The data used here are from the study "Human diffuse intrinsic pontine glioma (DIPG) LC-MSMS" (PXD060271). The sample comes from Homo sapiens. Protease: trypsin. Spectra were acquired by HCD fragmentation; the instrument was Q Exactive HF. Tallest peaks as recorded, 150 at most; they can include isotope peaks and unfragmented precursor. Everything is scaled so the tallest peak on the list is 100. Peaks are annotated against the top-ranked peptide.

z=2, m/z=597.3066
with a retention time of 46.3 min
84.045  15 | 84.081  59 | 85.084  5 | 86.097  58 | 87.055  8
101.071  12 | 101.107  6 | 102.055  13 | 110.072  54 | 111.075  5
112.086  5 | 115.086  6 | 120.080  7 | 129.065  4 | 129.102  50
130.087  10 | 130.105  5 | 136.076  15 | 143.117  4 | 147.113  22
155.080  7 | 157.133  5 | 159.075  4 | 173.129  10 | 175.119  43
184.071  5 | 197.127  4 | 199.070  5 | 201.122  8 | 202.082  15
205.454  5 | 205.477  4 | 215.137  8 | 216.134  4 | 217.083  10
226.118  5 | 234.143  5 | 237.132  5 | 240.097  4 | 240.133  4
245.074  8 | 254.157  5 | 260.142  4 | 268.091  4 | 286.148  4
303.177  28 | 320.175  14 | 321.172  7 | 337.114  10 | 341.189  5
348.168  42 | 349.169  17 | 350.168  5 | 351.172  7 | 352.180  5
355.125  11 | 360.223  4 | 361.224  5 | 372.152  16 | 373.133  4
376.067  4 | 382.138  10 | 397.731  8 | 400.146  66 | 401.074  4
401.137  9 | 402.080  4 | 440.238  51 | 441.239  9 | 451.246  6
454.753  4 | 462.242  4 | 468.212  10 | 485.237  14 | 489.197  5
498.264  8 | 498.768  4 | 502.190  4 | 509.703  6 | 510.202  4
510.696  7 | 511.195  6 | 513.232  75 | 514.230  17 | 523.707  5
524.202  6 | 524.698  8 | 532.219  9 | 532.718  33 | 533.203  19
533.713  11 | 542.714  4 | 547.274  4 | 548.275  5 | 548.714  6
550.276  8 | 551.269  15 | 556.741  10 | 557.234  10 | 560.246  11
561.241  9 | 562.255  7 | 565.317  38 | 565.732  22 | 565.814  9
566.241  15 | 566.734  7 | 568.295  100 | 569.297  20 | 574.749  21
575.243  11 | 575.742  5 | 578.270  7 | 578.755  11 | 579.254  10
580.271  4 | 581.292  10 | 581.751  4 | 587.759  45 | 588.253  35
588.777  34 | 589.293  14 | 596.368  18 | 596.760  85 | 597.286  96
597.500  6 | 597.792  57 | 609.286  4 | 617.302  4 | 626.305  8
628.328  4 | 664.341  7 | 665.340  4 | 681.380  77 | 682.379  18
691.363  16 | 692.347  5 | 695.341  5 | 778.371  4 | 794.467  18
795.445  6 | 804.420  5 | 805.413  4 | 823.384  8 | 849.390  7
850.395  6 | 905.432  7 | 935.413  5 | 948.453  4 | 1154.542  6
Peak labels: 175.119 y1 +R; 303.177 y2 +Q; 440.238 y3 +H; 568.295 y4 +Q; 681.380 y5 +I; 341.189 y5^2; 794.467 y6 +L; 397.731 y6^2; 454.753 y7^2 +N; 498.264 y8^2 +S; 199.070 b2 +(pyro)-QS; 400.146 b4 +SN; 513.232 b5 +L; 626.305 b6 +I; 286.148 y2-NH3; 551.269 y4-NH3; 664.341 y5-NH3; 268.091 b3-H2O; 382.138 b4-H2O; 609.286 b6-NH3; 84.045 a1; 372.152 a4; 485.237 a5; 86.097 L/I immonium; 87.055 N immonium; 101.071 Q immonium; 110.072 H immonium; 112.086 R-NH3 immonium; 111.075 H immonium M+1; 441.239 y3 M+1; 498.768 y8^2 M+1; 514.230 b5 M+1; 569.297 y4 M+1; 665.340 y5-NH3 M+1; 682.379 y5 M+1
Hits: {"(pyro)-QSSNLIQHQR": "confident, 98%"}
Modified residues: cyclisation to pyroglutamate on the N-terminus; Elemental formula: C49H80N18O17; Theoretical neutral mass: 1192.5949 Da; Explained intensity: 37%; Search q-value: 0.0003